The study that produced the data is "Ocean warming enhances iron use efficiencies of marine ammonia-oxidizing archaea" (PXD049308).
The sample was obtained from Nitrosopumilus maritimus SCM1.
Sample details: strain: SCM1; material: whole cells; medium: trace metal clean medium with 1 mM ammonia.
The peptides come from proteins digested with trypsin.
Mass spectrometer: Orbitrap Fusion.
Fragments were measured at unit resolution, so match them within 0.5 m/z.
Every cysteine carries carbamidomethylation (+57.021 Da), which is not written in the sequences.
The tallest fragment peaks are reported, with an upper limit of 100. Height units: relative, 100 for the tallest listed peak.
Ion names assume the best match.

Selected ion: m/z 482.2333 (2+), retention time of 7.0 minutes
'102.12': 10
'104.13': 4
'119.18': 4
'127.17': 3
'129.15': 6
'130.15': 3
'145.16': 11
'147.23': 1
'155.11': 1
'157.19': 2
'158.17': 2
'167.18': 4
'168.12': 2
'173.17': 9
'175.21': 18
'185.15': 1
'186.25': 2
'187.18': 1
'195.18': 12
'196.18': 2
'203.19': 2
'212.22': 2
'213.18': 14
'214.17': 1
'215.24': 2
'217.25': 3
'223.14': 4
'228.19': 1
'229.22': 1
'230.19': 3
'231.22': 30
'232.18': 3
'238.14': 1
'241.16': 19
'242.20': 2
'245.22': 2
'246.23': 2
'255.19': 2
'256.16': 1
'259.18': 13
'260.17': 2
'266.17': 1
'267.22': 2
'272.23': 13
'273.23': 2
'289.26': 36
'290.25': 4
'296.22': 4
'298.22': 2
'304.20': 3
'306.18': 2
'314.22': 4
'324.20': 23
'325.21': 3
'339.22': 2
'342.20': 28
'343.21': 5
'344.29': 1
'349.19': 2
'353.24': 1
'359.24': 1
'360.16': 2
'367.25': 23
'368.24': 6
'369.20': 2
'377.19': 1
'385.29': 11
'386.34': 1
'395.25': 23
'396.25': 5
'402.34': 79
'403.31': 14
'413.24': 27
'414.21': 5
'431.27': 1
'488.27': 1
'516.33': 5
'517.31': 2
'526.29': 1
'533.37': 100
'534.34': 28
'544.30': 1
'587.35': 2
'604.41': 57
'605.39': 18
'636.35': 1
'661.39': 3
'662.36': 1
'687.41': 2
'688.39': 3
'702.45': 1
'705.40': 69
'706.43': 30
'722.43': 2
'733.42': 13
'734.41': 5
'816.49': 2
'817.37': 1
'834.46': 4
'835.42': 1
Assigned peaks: 175.21 y1 +R, 289.26 y2 +N, 402.34 y3 +I, 533.37 y4 +M, 604.41 y5 +A, 705.40 y6 +T, 834.46 y7 +E, 259.18 b2 +EE, 360.16 b3 +T, 157.19 y1-H2O, 158.17 y1-NH3, 272.23 y2-NH3, 385.29 y3-NH3, 516.33 y4-NH3, 587.35 y5-NH3, 688.39 y6-NH3, 816.49 y7-H2O, 241.16 b2-H2O, 342.20 b3-H2O, 413.24 b4-H2O, 102.12 a1, 231.22 a2, 104.13 imm(M), 386.34 y3-NH3 iso1, 403.31 y3 iso1, 414.21 b4-H2O iso1, 517.31 y4-NH3 iso1, 534.34 y4 iso1, 605.39 y5 iso1, 706.43 y6 iso1, 817.37 y7-H2O iso1, 835.42 y7 iso1
Possible sequences:
1) EETAMINR | 99%
Theoretical neutral mass: 962.4491 Da | Share of listed intensity explained: 70% | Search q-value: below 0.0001 | From protein: Uncharacterized protein (Nmar_0946, A9A2D1) | Protein's organism: Nitrosopumilus maritimus | Residues whose order the peaks leave open: none